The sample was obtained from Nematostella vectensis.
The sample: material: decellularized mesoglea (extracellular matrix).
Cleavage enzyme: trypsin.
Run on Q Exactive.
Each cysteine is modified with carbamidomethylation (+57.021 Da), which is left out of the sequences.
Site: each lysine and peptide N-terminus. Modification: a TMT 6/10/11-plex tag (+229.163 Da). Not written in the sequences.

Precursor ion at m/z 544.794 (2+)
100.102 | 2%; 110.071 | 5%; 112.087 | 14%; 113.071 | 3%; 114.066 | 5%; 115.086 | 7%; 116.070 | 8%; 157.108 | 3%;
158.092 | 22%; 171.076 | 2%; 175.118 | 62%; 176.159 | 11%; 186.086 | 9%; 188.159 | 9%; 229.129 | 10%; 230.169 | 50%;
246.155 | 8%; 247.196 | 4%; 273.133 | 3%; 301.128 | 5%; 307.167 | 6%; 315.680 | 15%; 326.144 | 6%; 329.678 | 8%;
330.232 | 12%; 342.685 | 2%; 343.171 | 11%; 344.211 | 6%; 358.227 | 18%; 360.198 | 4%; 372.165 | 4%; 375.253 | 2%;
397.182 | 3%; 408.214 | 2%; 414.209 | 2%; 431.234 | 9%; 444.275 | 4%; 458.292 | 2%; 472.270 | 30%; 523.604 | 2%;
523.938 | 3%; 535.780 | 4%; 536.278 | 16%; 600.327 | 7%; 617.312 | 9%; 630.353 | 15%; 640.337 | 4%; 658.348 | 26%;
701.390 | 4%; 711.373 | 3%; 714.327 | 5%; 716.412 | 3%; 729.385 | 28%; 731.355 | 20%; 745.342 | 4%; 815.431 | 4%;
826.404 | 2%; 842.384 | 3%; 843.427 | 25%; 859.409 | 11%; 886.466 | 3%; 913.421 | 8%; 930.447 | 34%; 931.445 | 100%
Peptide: QNWANAR (0.99)
Mods: only the fixed ones
Chemical formula: C44[13C]4H74N15[15N]O13
Theoretical neutral mass: 1087.5726 Da
Matched intensity: 61%
From protein: Macrophage mannose receptor 1-like (NEMVEDRAFT_v1g196785, A7RGD7)
Residues: 1516-1522
Protein's organism: Nematostella vectensis
Stretches of unproven order: none
Marked peaks:
175.118  y1
230.169  tag ion
472.270  b2
729.385  b4
658.348  b3
843.427  b5
158.092  y1-17
731.355  y6
358.227  b1
536.278  p-17^2
630.353  a3
112.087  imm R-17
330.232  a1
343.171  y3-17
229.129  y2-17
617.312  y5
431.234  y4
186.086  internal-AN
246.155  y2
714.327  y6-17
301.128  internal-NW
444.275  a2
372.165  internal-NWA
815.431  a5
640.337  b3-18
701.390  a4
360.198  y3
535.780  p-18^2
711.373  b4-18
157.108  y1-18
273.133  internal-NW-28
826.404  b5-17
414.209  y4-17